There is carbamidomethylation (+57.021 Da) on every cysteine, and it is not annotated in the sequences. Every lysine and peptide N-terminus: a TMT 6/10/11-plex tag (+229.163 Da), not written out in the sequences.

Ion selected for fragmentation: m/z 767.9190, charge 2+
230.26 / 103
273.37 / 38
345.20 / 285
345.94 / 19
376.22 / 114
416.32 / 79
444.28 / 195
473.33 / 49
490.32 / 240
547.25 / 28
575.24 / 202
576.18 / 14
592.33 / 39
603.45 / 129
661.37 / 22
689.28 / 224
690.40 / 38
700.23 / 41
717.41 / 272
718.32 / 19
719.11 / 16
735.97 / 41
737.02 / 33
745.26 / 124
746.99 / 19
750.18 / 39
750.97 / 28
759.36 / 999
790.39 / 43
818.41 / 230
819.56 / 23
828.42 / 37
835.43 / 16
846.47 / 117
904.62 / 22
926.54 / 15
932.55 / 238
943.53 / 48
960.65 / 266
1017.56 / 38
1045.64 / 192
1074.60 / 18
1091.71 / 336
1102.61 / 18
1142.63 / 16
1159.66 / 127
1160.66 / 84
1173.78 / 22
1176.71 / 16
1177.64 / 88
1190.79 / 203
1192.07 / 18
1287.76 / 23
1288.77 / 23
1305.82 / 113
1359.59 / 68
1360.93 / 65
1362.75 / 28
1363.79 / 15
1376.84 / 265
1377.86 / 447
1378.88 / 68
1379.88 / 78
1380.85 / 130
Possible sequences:
  DVMNENINK | near certain
Mods: only the fixed ones
Calculated mass: 1533.8227 Da
Intensity explained: 70%
Bond coverage: 8 of 8
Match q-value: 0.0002
Protein: Snare protein YKT6 (PAPYR_4661, A0ABQ8UMY1)
Order not fixed by the main ion series: none
Annotated peaks: 345.20: b1; 376.22: y1; 416.32: a2; 444.28: b2; 473.33: y2-NH3; 490.32: y2; 547.25: a3; 575.24: b3; 576.18: b3 M+1; 603.45: y3; 661.37: a4; 689.28: b4; 690.40: b4 M+1; 717.41: y4; 718.32: y4 M+1; 759.36: p-H2O++; 790.39: a5; 818.41: b5; 819.56: b5 M+1; 828.42: y5-H2O; 846.47: y5; 932.55: b6; 943.53: y6-NH3; 960.65: y6; 1017.56: a7; 1045.64: b7; 1091.71: y7; 1159.66: b8; 1160.66: b8 M+1; 1190.79: y8

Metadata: Sampled organism(s): Paratrimastix pyriformis. The sample: material: cells; tmt channels: differential centrifugation subcellular fractions (LOPIT). Protease used: trypsin. MS instrument: Orbitrap Fusion | fragmentation: CID. Low-resolution MS/MS; allow 0.5 m/z on fragment masses.